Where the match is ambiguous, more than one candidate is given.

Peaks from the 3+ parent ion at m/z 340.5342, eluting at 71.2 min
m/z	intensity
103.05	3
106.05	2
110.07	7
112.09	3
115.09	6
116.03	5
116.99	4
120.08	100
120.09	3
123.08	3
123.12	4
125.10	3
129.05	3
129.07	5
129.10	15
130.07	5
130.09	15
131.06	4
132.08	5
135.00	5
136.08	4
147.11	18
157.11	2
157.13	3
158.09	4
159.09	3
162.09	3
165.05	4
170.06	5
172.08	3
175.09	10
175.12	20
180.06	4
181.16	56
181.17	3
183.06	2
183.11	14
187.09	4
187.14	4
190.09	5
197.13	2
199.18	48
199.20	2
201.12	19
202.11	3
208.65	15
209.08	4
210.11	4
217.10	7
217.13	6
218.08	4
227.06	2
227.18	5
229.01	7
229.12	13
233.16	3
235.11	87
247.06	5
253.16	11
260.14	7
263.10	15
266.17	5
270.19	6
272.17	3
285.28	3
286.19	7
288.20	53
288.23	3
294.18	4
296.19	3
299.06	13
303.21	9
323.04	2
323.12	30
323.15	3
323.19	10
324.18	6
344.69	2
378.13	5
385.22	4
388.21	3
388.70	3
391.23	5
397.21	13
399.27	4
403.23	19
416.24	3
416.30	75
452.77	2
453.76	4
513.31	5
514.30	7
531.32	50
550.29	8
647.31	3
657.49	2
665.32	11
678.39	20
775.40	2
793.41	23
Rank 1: IIDFDKLR
Probability: 0.65
Alternative assignments: IIDDFKLR 0.05
The order of two neighbouring residues is in doubt.
Precursor neutral mass: 1018.581 Da
Peak annotations (first sequence):
| m/z | ion |
|---|---|
| 120.08 | imm F |
| 235.11 | internal-DF-CO |
| 416.30 | y3 |
| 288.20 | y2 |
| 531.32 | y4 |
| 199.18 | a2 |
| 793.41 | y6 |
| 175.12 | y1 |
| 678.39 | y5 |
| 201.12 | internal-ID-CO |
| 263.10 | internal-DF |
| 208.65 | y3^2+ |
| 229.12 | internal-ID |
| 397.21 | y6^2+ |
| 514.30 | y4-NH3 |
| 270.19 | y2-H2O |
| 513.31 | y4-H2O |
| 227.18 | b2 |
| 378.13 | internal-DFD |
| 266.17 | y4^2+ |
| 399.27 | y3-NH3 |
| 158.09 | y1-NH3 |
| 453.76 | y7^2+ |
| 112.09 | imm R-NH3 |
| 388.70 | y6-NH3^2+ |
| 388.21 | y6-H2O^2+ |
| 157.11 | y1-H2O |
| 775.40 | y6-H2O |

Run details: Digest: trypsin. The measurements used Q Exactive as the mass spectrometer and HCD for fragmentation.